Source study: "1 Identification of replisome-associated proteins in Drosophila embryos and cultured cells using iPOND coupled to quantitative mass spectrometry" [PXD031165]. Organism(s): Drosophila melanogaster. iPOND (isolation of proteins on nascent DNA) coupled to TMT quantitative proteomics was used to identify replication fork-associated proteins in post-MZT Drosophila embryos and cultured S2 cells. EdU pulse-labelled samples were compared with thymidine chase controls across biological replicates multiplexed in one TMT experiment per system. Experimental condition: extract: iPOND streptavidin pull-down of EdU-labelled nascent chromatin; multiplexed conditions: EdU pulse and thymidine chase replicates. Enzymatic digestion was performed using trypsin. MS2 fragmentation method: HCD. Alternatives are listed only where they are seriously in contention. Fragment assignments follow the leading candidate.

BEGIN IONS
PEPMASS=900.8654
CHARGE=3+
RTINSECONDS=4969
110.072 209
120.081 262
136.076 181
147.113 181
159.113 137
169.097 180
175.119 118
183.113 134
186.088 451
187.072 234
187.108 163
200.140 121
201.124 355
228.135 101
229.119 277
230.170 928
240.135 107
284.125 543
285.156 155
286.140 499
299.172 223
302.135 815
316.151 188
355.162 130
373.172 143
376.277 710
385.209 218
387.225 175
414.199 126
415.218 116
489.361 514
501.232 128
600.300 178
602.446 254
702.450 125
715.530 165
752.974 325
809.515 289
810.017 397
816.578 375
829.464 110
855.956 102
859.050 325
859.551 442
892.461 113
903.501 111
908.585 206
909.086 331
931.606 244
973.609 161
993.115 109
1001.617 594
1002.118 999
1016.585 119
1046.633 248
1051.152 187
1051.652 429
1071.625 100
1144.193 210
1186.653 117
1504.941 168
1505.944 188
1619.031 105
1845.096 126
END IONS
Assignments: 159.11 -> a(2), 169.10 -> b(2)-H2O, 186.09 -> internal GQ, 187.07 -> internal GE, 187.11 -> b(2), 200.14 -> internal QV-CO, 201.12 -> internal DL-CO, 228.14 -> internal QV, 229.12 -> internal DL, 230.17 -> intact tag, 284.13 -> b(3)-H2O, 285.16 -> internal GQV, 286.14 -> internal DLG, 299.17 -> internal LGQ, 302.14 -> b(3), 316.15 -> internal SDL, 373.17 -> internal SDLG, 376.28 -> y(1), 385.21 -> internal VGEV, 387.23 -> a(4), 414.20 -> internal DLGQ, 415.22 -> b(4), 489.36 -> y(2), 600.30 -> b(6), 602.45 -> y(3), 702.45 -> y(8) 2+, 715.53 -> y(4), 752.97 -> y(9) 2+, 809.52 -> y(10) 2+, 810.02 -> y(10) 2+ isotope, 816.58 -> y(5), 859.05 -> y(11) 2+, 859.55 -> y(11) 2+ isotope, 908.59 -> y(12) 2+, 909.09 -> y(12) 2+ isotope, 931.61 -> y(6), 1001.62 -> y(14) 2+, 1002.12 -> y(14) 2+ isotope, 1046.63 -> y(7), 1051.15 -> y(15) 2+, 1051.65 -> y(15) 2+ isotope, 1504.94 -> y(9), 1505.94 -> y(9) isotope
Suggested sequence: VSDLGQVGEVVITK[TMT6plex]DDTLLLK[TMT6plex]
Confidence: 0.99
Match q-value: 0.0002; Source protein: Heat shock protein 60A (Hsp60A, O02649); Organism: Drosophila melanogaster; Order taken from the database: V1-S2, G5-Q6, G8-E9